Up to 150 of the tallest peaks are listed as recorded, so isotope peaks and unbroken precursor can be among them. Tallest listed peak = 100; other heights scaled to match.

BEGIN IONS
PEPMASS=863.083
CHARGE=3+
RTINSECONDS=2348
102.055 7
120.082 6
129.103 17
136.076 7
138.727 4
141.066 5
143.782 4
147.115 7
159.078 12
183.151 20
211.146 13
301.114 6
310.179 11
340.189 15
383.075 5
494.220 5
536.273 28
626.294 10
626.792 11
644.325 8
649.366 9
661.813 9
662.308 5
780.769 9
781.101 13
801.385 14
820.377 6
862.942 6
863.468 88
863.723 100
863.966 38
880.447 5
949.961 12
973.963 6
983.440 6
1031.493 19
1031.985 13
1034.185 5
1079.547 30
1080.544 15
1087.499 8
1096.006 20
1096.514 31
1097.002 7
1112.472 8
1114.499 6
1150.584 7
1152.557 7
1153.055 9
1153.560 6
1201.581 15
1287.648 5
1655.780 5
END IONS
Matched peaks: y1 +K (147.115), y2 +Y (310.179), y4 +PE (536.273), y5 +L (649.366), y9 (1079.547), y10 +A (1150.584), y11 +H (1287.648), y11^2 (644.325), y16^2 (949.961), y17^2 +Y (1031.493), y18^2 +E (1096.006), y19^2 +L (1152.557), y1-H2O (129.103), y18-NH3^2 (1087.499), a2 (159.078), int(PL-CO) (183.151), int(PL) (211.146), int(EPL) (340.189), immonium E (102.055), immonium F (120.082), immonium Y (136.076), y17^2 isotope (1031.985), y9 isotope (1080.544), y18^2 isotope (1096.514), y19^2 isotope (1153.055), y19^2 2nd isotope (1153.560)
Putative IDs:
1) GEPLEYTFSFEHAPAFDLPEYK 0.99
Modifications: none | Monoisotopic mass: 2586.1955 Da | Intensity explained: 46% | Bond coverage: 11 of 21 | Neutral mass: 2586.227 Da

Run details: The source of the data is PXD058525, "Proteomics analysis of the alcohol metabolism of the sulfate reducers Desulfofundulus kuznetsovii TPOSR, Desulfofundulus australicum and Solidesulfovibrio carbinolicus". Experimental condition: material: cells; genotype: wild type; treatment: electron donor: ethanol; dose: 20 mM; medium: sulfate basal medium with cobalt and vitamin B12; time: mid-exponential phase. The protease used was trypsin. Instrument used: Orbitrap Exploris 480. Fragmentation used: HCD.